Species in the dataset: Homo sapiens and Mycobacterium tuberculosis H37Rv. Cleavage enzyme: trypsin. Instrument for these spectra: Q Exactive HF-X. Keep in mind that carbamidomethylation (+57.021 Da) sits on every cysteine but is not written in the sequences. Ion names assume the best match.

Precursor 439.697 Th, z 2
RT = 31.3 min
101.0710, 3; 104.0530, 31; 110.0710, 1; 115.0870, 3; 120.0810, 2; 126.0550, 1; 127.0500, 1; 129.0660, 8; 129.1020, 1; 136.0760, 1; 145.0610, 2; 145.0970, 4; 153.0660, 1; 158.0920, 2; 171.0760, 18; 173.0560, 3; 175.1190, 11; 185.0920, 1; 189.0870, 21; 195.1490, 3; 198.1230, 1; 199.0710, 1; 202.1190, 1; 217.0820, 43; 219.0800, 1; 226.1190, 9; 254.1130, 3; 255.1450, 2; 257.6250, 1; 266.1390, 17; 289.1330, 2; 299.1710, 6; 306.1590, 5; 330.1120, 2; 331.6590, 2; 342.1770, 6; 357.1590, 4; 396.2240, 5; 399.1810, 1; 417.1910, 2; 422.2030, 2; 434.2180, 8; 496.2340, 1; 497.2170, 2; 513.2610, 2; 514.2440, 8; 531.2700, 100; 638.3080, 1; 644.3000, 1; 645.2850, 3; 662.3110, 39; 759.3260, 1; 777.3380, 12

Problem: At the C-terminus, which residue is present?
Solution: Arginine (R).

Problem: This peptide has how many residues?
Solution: It has 7 residues.

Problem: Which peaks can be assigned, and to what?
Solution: y1+ +R 175.1190, y2+ +M 306.1590, y3+ +Q 434.2180, y4+ +P 531.2700, y4++ 266.1390, y5+ +M 662.3110, y5++ 331.6590, y6+ +D 777.3380, b2+ +TD 217.0820, y1-NH3+ 158.0920, y2-NH3+ 289.1330, y3-NH3+ 417.1910, y4-H2O+ 513.2610, y4-NH3+ 514.2440, y4-NH3++ 257.6250, y5-NH3+ 645.2850, y6-H2O+ 759.3260, b2-H2O+ 199.0710, b3-H2O+ 330.1120, a2+ 189.0870, internal PQ-CO 198.1230, internal PQ 226.1190, internal MPQ 357.1590, immonium Q 101.0710, immonium M 104.0530

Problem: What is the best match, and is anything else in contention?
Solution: TDMPQMR
Certainty: very strong, 99%

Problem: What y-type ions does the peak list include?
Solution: y1, y2, y3, y4, y5 and y6.

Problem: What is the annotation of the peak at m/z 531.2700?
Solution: Ion: y4+. m/z: 531.2700. Corresponds to the last 4 residues (PQMR), charge 1+.